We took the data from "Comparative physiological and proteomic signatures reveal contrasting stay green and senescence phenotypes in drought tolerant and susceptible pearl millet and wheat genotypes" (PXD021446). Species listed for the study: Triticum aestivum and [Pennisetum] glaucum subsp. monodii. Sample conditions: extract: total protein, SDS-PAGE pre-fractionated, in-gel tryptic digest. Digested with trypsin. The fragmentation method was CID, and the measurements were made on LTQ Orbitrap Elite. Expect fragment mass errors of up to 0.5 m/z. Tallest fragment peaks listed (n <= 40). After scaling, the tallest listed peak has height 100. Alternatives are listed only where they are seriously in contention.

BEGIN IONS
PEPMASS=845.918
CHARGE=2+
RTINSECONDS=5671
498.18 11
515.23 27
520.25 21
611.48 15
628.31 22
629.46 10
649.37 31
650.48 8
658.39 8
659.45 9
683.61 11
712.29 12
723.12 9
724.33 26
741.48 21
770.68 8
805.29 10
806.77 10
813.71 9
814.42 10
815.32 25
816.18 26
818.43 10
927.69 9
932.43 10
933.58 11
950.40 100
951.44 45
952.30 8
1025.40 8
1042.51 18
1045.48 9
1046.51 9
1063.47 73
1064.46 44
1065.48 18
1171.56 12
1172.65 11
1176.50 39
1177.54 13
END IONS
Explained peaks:
* 520.25 = y5
* 649.37 = y6
* 950.40 = y8
* 1063.47 = y9
* 1176.50 = y10
* 515.23 = b4
* 628.31 = b5
* 741.48 = b6
* 1042.51 = b8
* 1171.56 = b9
* 932.43 = y8-H2O
* 1045.48 = y9-H2O
* 498.18 = b4-NH3
* 724.33 = b6-NH3
* 1025.40 = b8-NH3
* 629.46 = b5 isotope
* 650.48 = y6 isotope
* 951.44 = y8 isotope
* 1064.46 = y9 isotope
* 1172.65 = b9 isotope
* 1177.54 = y10 isotope
Proposed peptide: DVEK[Carbamyl]ILDWENSATK
P(correct): 40%
Also possible: none found